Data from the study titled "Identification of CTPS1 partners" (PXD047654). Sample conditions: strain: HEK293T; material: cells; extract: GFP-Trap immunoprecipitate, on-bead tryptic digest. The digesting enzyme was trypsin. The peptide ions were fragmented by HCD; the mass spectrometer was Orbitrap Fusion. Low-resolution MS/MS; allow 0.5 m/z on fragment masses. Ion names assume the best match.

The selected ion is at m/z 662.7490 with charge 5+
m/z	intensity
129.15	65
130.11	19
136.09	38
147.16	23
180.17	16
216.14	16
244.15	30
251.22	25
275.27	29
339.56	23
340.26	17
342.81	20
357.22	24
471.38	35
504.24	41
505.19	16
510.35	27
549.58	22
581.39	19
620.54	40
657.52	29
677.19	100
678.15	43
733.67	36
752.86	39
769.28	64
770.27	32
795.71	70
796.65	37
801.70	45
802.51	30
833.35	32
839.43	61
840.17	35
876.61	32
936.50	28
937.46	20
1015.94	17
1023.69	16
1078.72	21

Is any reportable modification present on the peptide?
Yes. Present: oxidation on M4.

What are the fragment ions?
y1 +K 147.16
y2 +K 275.27
y4 +PV 471.38
y10++ 620.54
y12++ +IL 733.67
y13++ +A 769.28
y14++ +Q 833.35
y17++ +HDL 1015.94
y20+++ +EQD 801.70
y21+++ +L 839.43
y23+++ +YQ 936.50
b2 +NE 244.15
b3 +L 357.22
b4 +M[Oxidation] 504.24
y1-H2O 129.15
a2 216.14
b3-NH3 or y6-H2O++ 340.26
imm. Y 136.09
b4 13C 505.19

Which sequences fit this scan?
{"NELM[Oxidation]YQLEQDHDLQAILQERELLPVKK": "99%"}

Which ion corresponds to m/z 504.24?
The ion observed at m/z 504.24 is b4. It represents the first 4 residues (NELM), charge 1+.